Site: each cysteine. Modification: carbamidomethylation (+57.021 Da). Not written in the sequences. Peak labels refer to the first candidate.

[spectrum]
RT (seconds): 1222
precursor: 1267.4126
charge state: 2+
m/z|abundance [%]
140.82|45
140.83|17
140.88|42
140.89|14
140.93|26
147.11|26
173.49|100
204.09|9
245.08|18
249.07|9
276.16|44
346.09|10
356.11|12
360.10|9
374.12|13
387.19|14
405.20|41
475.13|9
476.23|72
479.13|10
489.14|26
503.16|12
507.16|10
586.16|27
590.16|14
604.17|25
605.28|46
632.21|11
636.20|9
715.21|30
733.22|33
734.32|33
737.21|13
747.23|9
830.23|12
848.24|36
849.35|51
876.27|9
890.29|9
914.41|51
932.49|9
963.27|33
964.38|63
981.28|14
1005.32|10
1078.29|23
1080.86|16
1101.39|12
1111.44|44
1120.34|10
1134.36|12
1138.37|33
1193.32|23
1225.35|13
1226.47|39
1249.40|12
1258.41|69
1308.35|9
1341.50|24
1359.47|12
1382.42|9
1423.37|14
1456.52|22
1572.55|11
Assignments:
y(1) +K	147.11
y(2) +E	276.16
y(3) +E	405.20
y(4) +A	476.23
y(5) +E	605.28
y(6) +E	734.32
y(7) +D	849.35
y(8) +D	964.38
y(9) +F	1111.44
y(10) +D	1226.47
y(11) +D	1341.50
y(12) +D	1456.52
y(18)++	1080.86
y(19)++ +D	1138.37
b(3) +EED	374.12
b(4) +D	489.14
b(5) +D	604.17
b(6) +E	733.22
b(7) +D	848.24
b(8) +D	963.27
b(9) +D	1078.29
b(10) +D	1193.32
b(11) +D	1308.35
b(12) +D	1423.37
y(3)-H2O	387.19
b(3)-H2O	356.11
b(5)-H2O	586.16
b(6)-H2O	715.21
b(7)-H2O	830.23
prec-H2O++	1258.41
int. ED	245.08
int. DDD	346.09
int. EDD	360.10
int. EDDD	475.13
Top hit: EEDDDEDDDDDDFDDEEAEEK (0.99)
Molecular formula: C97H132N22O58
Calculated monoisotopic mass: 2532.8056 Da
Precursor mass error: +2.0 ppm
Matched intensity: 65%
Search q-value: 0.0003
Species: Homo sapiens
Neutral mass: 2532.811 Da
Peptide ends: one end was not made by the enzyme
Residues whose order the peaks leave open: none

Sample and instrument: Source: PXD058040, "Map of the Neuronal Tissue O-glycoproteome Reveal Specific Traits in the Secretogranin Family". The sample was prepared from Homo sapiens. Peptides were generated by digestion with trypsin. Spectra from Orbitrap Fusion, fragmentation method HCD.